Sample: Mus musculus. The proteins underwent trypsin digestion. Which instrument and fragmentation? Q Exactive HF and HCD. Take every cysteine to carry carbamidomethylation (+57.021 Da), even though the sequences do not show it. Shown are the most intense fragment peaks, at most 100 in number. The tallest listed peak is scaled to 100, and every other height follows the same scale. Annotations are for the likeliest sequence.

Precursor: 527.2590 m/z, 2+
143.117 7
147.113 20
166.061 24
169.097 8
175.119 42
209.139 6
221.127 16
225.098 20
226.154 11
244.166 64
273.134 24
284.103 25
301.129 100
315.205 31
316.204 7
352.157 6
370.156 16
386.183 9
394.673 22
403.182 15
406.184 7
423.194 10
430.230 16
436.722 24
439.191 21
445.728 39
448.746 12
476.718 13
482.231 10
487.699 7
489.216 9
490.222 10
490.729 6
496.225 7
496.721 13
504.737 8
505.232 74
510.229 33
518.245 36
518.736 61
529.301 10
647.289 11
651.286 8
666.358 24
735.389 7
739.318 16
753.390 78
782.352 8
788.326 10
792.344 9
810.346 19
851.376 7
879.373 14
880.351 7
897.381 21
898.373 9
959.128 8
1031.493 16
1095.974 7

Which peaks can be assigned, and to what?
147.113: y1 +K; 244.166: y2 +P; 315.205: y3 +A; 430.230: y4 +D; 529.301: y5 +V; 666.358: y6 +H; 753.390: y7 +S; 445.728: y8++ +H; 301.129: b2 +YH; 739.318: b6; 810.346: b7 +A; 226.154: y2-H2O; 436.722: y8-H2O++; 792.344: b7-H2O; 273.134: a2; 169.097: int(AP); 225.098: int(HS); 439.191: int(SHVD)

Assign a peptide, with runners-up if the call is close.
YHSHVDAPK
Match confidence: 0.99
Lower-ranked matches: none close

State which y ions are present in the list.
y1, y2, y3, y4, y5, y6, y7 and y8.

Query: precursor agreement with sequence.
Compared with the calculated m/z (527.2592), the error amounts to -0.5 ppm.

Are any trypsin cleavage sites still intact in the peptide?
It has none.